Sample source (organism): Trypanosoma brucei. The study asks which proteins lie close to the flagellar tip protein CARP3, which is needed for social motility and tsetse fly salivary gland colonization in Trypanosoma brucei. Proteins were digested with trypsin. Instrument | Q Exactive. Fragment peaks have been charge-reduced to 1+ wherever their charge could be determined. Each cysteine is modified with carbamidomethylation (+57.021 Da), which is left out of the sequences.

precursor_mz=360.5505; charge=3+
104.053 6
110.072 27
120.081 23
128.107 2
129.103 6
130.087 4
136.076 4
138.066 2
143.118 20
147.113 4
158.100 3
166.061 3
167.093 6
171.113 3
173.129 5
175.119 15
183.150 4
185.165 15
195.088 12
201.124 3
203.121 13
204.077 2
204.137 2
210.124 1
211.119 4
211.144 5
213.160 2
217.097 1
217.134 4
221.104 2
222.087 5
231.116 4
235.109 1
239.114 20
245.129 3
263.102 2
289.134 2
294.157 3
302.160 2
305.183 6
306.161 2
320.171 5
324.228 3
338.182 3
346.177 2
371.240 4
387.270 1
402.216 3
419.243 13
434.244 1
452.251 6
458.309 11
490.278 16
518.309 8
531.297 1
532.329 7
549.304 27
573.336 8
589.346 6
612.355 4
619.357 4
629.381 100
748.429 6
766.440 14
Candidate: LVTHPLIMR
Match probability: 0.99
Elemental formula: C49H86N14O11S
Theoretical neutral mass: 1078.6321 Da
Mass error: -2.3 ppm
Cleavages seen: 7 of 8
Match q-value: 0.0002
Protein: Orotidine 5'-phosphate decarboxylase (Tb05.6E7.750, Q57U85)
Residues: 295-303
Observed mass: 1078.630 Da
Residues whose order the peaks leave open: L1-V2
Ion assignments:
- 629.381: y5
- 110.072: Imm-H
- 239.114: int. TH
- 175.119: y1
- 185.165: a2
- 766.440: y6
- 419.243: y3
- 532.329: y4
- 104.053: Imm-M
- 173.129: int. VT-CO
- 320.171: int. VTH-H2O
- 211.144: int. PL
- 217.134: b4-H2O 2+
- 211.119: int. TH-CO
- 183.150: int. PL-CO
- 612.355: y5-NH3
- 338.182: int. VTH
- 201.124: int. VT
- 402.216: y3-NH3
- 324.228: int. PLI
- 306.161: y2
- 221.104: int. TH-H2O
- 213.160: b2
- 289.134: y2-NH3
- 210.124: y3 2+
- 434.244: y7 2+